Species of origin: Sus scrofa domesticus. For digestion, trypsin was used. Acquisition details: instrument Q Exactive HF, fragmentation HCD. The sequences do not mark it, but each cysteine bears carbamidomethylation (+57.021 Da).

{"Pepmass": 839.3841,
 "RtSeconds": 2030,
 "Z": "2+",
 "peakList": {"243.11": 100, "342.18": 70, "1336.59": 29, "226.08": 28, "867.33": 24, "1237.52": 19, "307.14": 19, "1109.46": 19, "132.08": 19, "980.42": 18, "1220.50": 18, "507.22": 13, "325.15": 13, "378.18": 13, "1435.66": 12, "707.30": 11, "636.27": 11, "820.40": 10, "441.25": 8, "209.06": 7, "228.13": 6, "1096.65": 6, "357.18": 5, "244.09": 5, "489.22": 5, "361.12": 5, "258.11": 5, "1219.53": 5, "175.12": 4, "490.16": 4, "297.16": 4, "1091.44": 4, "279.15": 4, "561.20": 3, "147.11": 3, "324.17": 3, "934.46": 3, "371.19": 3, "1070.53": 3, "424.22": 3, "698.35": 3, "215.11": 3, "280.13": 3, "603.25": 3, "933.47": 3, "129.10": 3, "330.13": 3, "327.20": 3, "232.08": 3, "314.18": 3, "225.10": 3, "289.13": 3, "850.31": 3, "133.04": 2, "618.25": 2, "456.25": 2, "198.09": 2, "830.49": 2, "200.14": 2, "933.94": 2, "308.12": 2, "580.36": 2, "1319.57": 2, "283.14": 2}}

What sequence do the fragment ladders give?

The precursor is at m/z 839.3841, its charge is 2+, and its neutral mass is 1676.754 Da.

y series, C-terminal end first, starting from the mass of water plus a proton (19.018):
y1 147.11: +128.09 = K
y2 307.14: +160.03 = C(+57.02)
y3 378.18: +71.04 = A
y4 507.22: +129.04 = E
y5 636.27: +129.05 = E
y6 707.30: +71.03 = A
y7 867.33: +160.03 = C(+57.02)
y8 980.42: +113.09 = L/I
y9 1109.46: +129.04 = E
y10 1237.52: +128.06 = Q
y11 1336.59: +99.07 = V
y12 1435.66: +99.07 = V
Difference between MH+ and the last y ion: 242.10 = a mass that would fit N + Q

Reading from the N-terminal end, the b series starts at a proton (1.007):
b2 243.11: +242.10 = a mass that would fit N + Q
b3 342.18: +99.07 = V
b4 441.25: +99.07 = V
b6 698.35: +257.10 = a mass that would fit A + W, or C(+57.02) + P, or E + Q

These singly charged ions give only part of the sequence: <gap 242.10>VVQELCAEEACK. Each L may be isoleucine.

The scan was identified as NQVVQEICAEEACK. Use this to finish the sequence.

242.10: NQ, 242.102 by calculation
Peptide mass: 1676.750 Da (calculated).

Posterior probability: 99%
Annotated peaks: 129.10 is y1-H2O; 133.04 is immonium C(cam); 147.11 is y1; 200.14 is int(QV-CO); 215.11 is a2; 225.10 is b2-H2O; 226.08 is b2-NH3; 228.13 is int(QV); 232.08 is int(CA); 243.11 is b2; 258.11 is int(QE); 289.13 is y2-H2O; 307.14 is y2; 314.18 is a3; 324.17 is b3-H2O; 325.15 is b3-NH3; 327.20 is int(QVV); 330.13 is int(AEE); 342.18 is b3; 357.18 is int(VQE); 361.12 is int(CAE); 371.19 is int(QEI); 378.18 is y3; 424.22 is b4-NH3; 441.25 is b4; 456.25 is int(VVQE); 489.22 is y4-H2O; 490.16 is int(CAEE); 507.22 is y4; 618.25 is y5-H2O; 636.27 is y5; 698.35 is b6; 707.30 is y6; 850.31 is y7-NH3; 867.33 is y7; 980.42 is y8; 1109.46 is y9; 1220.50 is y10-NH3; 1237.52 is y10; 1319.57 is y11-NH3; 1336.59 is y11; 1435.66 is y12